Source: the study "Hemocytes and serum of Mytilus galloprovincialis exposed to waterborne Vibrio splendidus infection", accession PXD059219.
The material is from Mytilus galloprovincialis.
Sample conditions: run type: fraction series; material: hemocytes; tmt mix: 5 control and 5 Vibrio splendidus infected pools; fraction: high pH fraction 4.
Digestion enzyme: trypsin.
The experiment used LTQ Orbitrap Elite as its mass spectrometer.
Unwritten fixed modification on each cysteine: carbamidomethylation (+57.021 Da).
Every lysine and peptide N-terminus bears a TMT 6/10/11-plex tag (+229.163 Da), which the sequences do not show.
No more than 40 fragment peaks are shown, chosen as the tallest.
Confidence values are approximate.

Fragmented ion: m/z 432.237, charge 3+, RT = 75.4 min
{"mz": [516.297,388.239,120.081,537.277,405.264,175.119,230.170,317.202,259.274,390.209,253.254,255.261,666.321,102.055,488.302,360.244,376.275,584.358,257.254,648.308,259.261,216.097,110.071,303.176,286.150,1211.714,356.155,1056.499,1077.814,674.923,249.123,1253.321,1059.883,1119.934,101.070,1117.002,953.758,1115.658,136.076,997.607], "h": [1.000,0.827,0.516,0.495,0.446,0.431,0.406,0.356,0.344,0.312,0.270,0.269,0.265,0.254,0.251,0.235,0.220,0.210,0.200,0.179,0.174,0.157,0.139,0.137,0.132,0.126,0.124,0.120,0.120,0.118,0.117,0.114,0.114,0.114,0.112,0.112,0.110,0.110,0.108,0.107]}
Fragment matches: y(1) = 175.119, y(2) = 303.176, y(3) = 390.209, y(4) = 537.277, y(5) = 666.321, b(1) = 317.202, b(2) = 388.239, b(3) = 516.297, y(2)-NH3 = 286.150, y(5)-H2O = 648.308, a(2) = 360.244, a(3) = 488.302, int SQ = 216.097, Q immonium = 101.070, E immonium = 102.055, F immonium = 120.081, cleaved tag = 230.170
Call: SAQLEFSQR (prob. 0.99)
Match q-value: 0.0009
Taxon: Mytilus galloprovincialis
Precursor neutral mass: 1293.689 Da
Residues the ladder does not order: none